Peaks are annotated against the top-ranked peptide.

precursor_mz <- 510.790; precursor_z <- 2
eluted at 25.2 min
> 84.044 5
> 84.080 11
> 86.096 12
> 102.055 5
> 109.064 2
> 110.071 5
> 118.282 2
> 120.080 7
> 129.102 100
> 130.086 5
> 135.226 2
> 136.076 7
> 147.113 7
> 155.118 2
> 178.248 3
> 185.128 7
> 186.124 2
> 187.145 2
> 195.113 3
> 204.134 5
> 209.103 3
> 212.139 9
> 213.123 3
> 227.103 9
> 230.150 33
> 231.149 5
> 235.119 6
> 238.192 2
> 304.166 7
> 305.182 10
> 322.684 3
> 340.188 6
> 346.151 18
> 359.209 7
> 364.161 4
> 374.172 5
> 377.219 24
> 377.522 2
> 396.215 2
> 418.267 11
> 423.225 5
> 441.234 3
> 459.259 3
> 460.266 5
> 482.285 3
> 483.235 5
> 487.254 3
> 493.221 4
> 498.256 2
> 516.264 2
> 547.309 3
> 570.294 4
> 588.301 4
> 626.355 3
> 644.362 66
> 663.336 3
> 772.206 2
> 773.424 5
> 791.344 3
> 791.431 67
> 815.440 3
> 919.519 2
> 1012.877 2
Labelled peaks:
  147.113 y1
  204.134 y2
  305.182 y3
  418.267 y4
  547.309 y5
  644.362 y6
  322.684 y6^2
  791.431 y7
  396.215 y7^2
  919.519 y8
  460.266 y8^2
  230.150 b2
  377.219 b3
  129.102 y1-H2O
  130.086 y1-NH3
  186.124 y2-H2O
  626.355 y6-H2O
  773.424 y7-H2O
  212.139 b2-H2O
  213.123 b2-NH3
  359.209 b3-H2O
  227.103 internal PE
  340.188 internal PEL
  374.172 internal FPE
  441.234 internal PELT
  487.254 internal FPEL
  498.256 internal PELTG
  84.044 immonium E-H2O
  84.080 immonium K-NH3
  86.096 immonium L/I
  102.055 immonium E
  120.080 immonium F
Top hit: TKFPELTGK
Estimated confidence: 99%
Calculated monoisotopic mass: 1019.5651 Da; Explained intensity: 78%; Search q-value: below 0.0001; Protein match: Serine hydroxymethyltransferase (glyA, A0A2G8I1R4); Position in protein: 331-339; Protein's organism: Prevotella intermedia; Observed mass: 1019.565 Da; Residues whose order the peaks leave open: none

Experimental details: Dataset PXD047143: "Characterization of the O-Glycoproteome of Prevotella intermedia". Origin (species): Prevotella intermedia ATCC 25611 = DSM 20706. The sample: strain: ATCC 25611. Proteins were cut into peptides with trypsin. These spectra were measured on Orbitrap Fusion Lumos.